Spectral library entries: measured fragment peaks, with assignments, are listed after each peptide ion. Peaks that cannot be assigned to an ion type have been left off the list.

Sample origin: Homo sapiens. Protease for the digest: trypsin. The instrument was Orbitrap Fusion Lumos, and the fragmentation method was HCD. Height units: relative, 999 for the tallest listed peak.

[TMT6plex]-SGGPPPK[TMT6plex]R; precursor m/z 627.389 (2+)
618.877; 999 [parent-NH3^2] / 230.170; 244 [intact tag] / 618.385; 173 [parent-H2O^2] /
431.245; 161 [b3] / 175.119; 153 [y1] / 937.576; 124 [y7] /
823.533; 115 [y5] / 317.202; 81 [b1] / 540.331; 80 [b7^2] /
412.272; 52 [y5^2] / 880.554; 52 [y6] / 374.224; 51 [b2] /
726.483; 45 [y4] / 806.508; 44 [y5-NH3] / 528.299; 36 [b4] /
289.208; 34 [a1] / 709.454; 30 [y4-NH3]
ID confidence: 99%

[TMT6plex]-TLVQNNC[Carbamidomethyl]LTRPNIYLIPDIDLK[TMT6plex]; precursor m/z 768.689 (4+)
959.016; 999 [b14^2] / 1015.557; 898 [b15^2] / 929.551; 898 [y6] /
877.485; 589 [b13^2] / 376.276; 451 [y1] / 489.361; 450 [y2] /
604.388; 393 [y3] / 820.943; 343 [b12^2] / 213.087; 316 [internal PD] /
465.279; 274 [y6^2] / 230.170; 254 [intact tag] / 717.470; 252 [y4] /
136.075; 248 [immonium Y] / 832.497; 192 [y5] / 1072.097; 191 [b16^2] /
185.092; 151 [internal PD-CO] / 543.371; 118 [b3] / 715.395; 104 [b10^2] /
441.198; 102 [internal PDID] / 444.303; 83 [b2] / 950.510; 78 [b14-NH3^2] /
326.172; 67 [internal IPD] / 212.103; 66 [internal PN] / 1007.052; 65 [b15-NH3^2]
ID confidence: 99%

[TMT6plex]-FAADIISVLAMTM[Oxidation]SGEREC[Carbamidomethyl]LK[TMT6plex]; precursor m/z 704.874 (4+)
634.340; 999 [b4] / 747.424; 990 [b5] / 797.400; 961 [y12-CH4SO^2] /
929.528; 693 [b7-H2O] / 829.400; 648 [y12^2] / 853.945; 535 [y13-CH4SO^2] /
761.882; 431 [y11-CH4SO^2] / 376.276; 424 [y1] / 885.941; 418 [y13^2] /
230.170; 371 [intact tag] / 696.363; 363 [y10-CH4SO^2] / 946.992; 296 [y15-CH4SO^2] /
793.882; 282 [y11^2] / 120.080; 273 [immonium F] / 728.362; 250 [y10^2] /
860.504; 198 [b6] / 677.837; 183 [y9^2] / 604.316; 147 [y8^2] /
1028.599; 136 [b8-H2O] / 978.998; 124 [y15^2] / 560.806; 116 [y7^2]
ID confidence: 99%